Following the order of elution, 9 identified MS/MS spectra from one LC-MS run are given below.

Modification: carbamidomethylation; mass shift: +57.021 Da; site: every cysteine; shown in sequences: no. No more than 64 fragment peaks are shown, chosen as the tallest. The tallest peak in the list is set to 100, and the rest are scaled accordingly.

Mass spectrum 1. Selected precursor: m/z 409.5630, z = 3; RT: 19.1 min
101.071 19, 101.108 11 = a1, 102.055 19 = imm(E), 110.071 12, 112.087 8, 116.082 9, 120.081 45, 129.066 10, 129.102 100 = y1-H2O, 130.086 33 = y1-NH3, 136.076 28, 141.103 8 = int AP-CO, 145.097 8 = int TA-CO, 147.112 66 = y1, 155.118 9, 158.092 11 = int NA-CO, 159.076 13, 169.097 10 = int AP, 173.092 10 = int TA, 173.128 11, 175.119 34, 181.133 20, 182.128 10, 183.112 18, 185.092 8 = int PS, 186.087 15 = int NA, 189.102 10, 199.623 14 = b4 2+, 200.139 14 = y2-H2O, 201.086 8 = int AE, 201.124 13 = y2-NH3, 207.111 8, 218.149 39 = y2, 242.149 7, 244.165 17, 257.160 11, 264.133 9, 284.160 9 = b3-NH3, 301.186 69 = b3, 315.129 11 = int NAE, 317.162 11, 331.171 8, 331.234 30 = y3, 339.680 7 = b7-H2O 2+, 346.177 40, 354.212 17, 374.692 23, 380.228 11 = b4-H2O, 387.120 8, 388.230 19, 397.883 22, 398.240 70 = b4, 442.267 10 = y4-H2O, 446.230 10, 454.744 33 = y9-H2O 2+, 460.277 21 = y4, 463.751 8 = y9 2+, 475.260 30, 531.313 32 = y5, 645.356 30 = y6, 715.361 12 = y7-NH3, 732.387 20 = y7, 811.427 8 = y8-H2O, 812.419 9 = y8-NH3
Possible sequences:
1. KTAPPSNAELAK (0.99)
Mods: none | Formula: C53H91N15O18 | Theoretical neutral mass: 1225.6667 Da | Precursor mass error: +0.4 ppm | Cleavage: one end was not made by the enzyme

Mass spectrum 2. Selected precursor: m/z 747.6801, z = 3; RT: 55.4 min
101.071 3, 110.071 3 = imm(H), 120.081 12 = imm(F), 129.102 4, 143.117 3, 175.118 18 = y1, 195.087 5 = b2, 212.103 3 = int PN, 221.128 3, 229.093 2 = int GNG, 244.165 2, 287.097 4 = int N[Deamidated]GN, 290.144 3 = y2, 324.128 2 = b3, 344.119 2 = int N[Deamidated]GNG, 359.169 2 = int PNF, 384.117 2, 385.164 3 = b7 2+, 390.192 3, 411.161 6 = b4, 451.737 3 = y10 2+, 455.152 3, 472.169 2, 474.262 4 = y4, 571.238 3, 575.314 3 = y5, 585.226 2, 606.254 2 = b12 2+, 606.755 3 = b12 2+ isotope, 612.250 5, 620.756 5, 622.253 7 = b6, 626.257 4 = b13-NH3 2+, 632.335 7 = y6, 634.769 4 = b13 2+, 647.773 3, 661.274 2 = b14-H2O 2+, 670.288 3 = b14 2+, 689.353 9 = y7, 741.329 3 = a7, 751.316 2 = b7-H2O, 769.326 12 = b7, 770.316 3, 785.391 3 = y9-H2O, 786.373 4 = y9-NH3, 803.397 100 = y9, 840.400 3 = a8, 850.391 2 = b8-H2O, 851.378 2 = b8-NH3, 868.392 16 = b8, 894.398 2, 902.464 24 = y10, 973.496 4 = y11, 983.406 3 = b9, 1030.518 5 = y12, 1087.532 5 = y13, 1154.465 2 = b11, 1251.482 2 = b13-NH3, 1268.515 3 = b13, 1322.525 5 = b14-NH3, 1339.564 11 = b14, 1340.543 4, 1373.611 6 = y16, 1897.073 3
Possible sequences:
1. GHESPNFVN[Deamidated]GNGGAVGGGGTALDR (0.85)
2. GHESPNFVNGN[Deamidated]GGAVGGGGTALDR (0.10)
Mods: deamidation on N9 | Formula: C92H141N31O35 | Theoretical neutral mass: 2240.0206 Da | Precursor mass error: -1.0 ppm

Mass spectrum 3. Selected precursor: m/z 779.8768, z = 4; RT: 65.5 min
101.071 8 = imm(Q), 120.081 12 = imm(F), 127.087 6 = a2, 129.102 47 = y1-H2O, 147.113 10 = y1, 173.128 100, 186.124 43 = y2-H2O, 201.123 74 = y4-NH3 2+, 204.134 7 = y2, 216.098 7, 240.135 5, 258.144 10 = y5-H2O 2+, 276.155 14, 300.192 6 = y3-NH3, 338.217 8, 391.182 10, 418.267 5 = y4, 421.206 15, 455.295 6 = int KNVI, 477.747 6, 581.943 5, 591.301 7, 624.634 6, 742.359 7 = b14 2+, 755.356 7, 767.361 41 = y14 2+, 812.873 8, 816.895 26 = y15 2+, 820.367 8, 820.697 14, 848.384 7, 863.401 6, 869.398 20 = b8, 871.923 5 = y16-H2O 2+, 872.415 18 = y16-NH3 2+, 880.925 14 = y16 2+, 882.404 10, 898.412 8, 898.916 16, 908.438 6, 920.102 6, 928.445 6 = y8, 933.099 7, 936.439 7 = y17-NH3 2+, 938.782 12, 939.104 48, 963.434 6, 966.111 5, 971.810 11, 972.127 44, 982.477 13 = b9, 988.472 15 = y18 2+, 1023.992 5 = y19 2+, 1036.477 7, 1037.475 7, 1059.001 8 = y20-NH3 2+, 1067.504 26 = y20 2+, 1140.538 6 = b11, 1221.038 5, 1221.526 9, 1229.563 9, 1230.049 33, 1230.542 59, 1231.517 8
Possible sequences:
1. GPEDEKNVISASQQVGTFGDKHEEDTLGK picked at isotope +1 (0.90)
Mods: none | Formula: C131H207N37O51 | Theoretical neutral mass: 3114.4742 Da

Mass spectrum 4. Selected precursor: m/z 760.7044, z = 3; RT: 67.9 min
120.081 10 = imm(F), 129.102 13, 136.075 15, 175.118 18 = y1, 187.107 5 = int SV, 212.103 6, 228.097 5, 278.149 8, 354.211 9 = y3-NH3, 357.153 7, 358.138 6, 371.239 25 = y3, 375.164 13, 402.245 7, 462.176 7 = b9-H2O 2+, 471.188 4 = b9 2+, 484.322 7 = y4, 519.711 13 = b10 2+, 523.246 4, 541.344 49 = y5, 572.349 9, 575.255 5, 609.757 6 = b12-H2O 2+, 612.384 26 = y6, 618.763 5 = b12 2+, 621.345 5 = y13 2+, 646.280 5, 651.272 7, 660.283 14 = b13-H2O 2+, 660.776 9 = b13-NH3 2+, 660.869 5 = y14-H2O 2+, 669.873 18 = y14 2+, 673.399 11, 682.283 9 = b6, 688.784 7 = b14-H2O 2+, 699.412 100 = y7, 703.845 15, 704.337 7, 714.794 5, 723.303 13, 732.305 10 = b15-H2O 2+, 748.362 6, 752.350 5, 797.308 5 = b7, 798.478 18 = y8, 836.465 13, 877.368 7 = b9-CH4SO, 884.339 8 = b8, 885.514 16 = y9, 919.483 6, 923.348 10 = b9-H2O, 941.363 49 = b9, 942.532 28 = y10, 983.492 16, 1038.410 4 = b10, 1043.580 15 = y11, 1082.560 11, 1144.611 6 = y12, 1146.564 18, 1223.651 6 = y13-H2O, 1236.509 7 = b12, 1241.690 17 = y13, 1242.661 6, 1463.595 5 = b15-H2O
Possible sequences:
1. KGDSFM[Oxidation]DSGPPTTGSVSAGLPVR picked at isotope +1 (0.99)
Mods: oxidation on M6 | Formula: C96H155N27O35S | Theoretical neutral mass: 2278.0900 Da

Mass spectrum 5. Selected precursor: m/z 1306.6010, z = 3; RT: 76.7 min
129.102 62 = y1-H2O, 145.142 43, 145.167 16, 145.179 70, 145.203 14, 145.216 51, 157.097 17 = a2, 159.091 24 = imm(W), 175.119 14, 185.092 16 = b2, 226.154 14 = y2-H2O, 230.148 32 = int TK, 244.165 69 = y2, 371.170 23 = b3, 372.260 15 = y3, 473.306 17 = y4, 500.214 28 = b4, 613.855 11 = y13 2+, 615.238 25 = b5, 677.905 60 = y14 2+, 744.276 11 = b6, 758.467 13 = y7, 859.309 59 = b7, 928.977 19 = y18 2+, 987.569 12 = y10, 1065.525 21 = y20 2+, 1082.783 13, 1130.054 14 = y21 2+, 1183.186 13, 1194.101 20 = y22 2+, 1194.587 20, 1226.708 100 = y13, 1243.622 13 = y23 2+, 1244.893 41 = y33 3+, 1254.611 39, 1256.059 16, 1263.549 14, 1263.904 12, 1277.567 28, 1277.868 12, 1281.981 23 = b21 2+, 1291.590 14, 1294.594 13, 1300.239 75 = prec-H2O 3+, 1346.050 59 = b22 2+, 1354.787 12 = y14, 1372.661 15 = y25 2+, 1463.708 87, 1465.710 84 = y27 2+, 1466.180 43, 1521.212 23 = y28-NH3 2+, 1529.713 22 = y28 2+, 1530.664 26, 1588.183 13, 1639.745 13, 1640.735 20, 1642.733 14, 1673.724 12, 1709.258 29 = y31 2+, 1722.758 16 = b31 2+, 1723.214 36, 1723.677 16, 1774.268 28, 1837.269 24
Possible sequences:
1. SPWEDEDQGEEEVKESWEEEDKPAASAASVVTKPK picked at isotope +1 (0.99)
Mods: none | Formula: C168H254N42O66 | Theoretical neutral mass: 3915.7810 Da

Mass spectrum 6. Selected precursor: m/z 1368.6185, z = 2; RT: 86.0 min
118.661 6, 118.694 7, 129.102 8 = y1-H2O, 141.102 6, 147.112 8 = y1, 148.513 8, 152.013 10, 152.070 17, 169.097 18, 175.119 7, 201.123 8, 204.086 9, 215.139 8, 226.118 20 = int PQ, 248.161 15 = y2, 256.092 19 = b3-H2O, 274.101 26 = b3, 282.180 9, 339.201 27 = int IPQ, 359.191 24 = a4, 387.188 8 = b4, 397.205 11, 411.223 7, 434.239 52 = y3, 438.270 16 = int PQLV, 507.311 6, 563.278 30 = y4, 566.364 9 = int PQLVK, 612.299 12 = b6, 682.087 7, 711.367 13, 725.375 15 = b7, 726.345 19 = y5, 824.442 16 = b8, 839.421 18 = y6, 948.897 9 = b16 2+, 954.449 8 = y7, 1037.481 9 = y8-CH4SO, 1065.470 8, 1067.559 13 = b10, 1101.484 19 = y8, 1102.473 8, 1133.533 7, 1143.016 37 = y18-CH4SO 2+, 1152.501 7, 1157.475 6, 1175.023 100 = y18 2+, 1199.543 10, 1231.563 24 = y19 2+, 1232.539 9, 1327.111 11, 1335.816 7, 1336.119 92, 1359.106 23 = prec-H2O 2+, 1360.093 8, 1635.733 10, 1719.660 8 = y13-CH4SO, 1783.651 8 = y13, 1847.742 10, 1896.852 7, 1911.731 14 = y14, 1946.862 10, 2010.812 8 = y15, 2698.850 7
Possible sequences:
1. GTDIPQLVKDECYDM[Oxidation]DLYEWTK picked at isotope +1 (0.99)
Mods: oxidation on M15 | Formula: C120H179N27O42S2 | Theoretical neutral mass: 2734.2142 Da

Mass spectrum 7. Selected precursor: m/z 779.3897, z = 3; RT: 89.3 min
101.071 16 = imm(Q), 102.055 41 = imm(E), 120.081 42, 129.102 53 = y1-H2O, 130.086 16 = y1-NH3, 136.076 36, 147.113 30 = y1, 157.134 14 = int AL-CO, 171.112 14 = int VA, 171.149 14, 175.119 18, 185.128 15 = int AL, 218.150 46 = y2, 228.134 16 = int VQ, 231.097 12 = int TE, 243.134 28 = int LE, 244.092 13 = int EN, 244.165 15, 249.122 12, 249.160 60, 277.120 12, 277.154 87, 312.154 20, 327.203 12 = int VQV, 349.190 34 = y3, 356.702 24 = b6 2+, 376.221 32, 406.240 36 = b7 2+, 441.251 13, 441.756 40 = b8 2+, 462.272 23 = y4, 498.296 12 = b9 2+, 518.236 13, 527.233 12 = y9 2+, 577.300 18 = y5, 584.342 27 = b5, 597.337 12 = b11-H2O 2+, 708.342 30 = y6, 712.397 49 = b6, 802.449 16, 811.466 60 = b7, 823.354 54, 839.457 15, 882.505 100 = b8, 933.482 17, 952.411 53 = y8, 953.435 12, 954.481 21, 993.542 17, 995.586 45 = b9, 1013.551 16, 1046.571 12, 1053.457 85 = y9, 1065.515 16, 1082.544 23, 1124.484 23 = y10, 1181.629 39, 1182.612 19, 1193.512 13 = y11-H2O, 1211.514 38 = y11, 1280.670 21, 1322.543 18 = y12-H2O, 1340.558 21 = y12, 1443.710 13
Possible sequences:
1. KLENVQVALESATEDMDLMAK picked at isotope +1 (0.99)
Mods: none | Formula: C98H167N25O36S2 | Theoretical neutral mass: 2334.1447 Da

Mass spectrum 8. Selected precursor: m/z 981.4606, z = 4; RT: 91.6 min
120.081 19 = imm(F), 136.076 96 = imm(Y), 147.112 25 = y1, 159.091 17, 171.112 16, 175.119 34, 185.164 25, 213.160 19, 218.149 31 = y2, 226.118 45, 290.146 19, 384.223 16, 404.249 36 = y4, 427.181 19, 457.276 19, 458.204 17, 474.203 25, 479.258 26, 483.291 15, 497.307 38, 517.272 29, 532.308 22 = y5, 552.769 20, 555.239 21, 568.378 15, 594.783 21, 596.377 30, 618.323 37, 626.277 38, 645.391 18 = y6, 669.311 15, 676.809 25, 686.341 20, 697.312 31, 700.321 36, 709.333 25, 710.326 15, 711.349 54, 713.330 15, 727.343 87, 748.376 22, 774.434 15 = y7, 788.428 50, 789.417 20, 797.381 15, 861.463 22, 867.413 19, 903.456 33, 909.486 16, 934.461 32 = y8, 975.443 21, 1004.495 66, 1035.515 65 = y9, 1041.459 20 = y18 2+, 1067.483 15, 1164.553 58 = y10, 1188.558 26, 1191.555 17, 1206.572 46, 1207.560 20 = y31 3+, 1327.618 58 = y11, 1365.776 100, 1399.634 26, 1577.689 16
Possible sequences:
1. HYFKDCKIVGSIDYIFGN[Deamidated]GQSYYETCELQSVAK picked at isotope +2 (0.85)
2. something else (0.15)
Mods: deamidation on N18 | Formula: C176H258N42O56S2 | Theoretical neutral mass: 3919.8073 Da

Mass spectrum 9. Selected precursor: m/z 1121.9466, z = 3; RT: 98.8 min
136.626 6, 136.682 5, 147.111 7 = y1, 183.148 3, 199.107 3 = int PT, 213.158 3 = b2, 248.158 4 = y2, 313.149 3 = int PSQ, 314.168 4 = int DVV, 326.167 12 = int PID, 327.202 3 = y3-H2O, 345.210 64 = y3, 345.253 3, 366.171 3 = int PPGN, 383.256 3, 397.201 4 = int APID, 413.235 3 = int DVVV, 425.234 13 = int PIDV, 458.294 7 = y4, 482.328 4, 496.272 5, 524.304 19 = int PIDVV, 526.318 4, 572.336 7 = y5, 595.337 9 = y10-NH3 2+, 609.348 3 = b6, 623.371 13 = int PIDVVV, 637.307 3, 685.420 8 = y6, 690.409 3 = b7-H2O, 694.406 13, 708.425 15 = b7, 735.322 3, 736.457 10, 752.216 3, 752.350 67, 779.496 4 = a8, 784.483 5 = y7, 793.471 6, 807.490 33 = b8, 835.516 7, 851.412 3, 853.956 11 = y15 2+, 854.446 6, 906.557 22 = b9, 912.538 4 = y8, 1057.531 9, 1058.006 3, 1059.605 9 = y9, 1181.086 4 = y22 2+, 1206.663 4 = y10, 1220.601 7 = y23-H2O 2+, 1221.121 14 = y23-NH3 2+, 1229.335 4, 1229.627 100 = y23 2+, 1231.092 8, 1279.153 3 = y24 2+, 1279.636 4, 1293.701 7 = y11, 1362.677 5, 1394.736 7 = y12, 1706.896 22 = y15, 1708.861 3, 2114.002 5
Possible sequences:
1. LVAPIDVVVPPGNTGLDPSQTSFFQVLNIPTK (0.98)
Mods: none | Formula: C155H247N37O46 | Theoretical neutral mass: 3362.8126 Da | Precursor mass error: +1.6 ppm | Cleavage: one end was not made by the enzyme

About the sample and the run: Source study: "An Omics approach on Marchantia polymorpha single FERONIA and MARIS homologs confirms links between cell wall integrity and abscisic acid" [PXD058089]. Taxon: Marchantia polymorpha. The sample: run type: fraction series; material: thallus with rhizoids; pooled conditions: Tak-1, Tak-2, Mpfer-1, Mpmri-1; extract: strong cation exchange fractionation; fraction: SCX fraction 7. The protein sample was treated with trypsin for digestion. The instrument was Q Exactive Plus, and the fragmentation method was HCD.